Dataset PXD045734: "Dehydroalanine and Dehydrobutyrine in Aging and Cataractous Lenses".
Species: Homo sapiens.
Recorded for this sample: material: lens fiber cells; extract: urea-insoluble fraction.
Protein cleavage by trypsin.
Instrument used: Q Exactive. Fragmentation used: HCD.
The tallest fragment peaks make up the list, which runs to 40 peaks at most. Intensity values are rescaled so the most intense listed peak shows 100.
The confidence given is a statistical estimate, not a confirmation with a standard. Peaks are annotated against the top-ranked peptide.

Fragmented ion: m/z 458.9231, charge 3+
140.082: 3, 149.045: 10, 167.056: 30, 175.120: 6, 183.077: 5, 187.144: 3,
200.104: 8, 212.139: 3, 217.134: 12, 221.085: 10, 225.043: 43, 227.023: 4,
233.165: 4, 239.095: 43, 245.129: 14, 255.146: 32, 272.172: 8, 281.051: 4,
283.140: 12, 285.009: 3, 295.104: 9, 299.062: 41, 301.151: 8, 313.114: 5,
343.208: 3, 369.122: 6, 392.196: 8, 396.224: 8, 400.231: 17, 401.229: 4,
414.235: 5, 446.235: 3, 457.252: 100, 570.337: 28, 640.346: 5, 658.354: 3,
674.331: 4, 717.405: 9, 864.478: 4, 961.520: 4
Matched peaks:
ion	m/z
y1	175.120
b2-NH3	183.077
b2	200.104
internal-PF-CO	217.134
internal-PF	245.129
y2-NH3	255.146
y2	272.172
b3-H2O	283.140
b3	301.151
y3	343.208
internal-PFF	392.196
b4-H2O	396.224
y4	400.231
b4	414.235
y5	457.252
y6	570.337
b6-H2O	640.346
b6	658.354
y7	717.405
y8	864.478
y9	961.520
Best candidate: AQTLPFFLGGAPR
Reliability: 99%
Runners-up: none
Mods: none | Elemental formula: C65H99N17O16 | Theoretical neutral mass: 1373.7456 Da | Bond coverage: 11 of 12 | From protein: Lens epithelial cell protein LEP503 (LENEP, Q9Y5L5) | Taxon: Homo sapiens | Precursor neutral mass: 1373.747 Da | Cleavage: one end was not made by the enzyme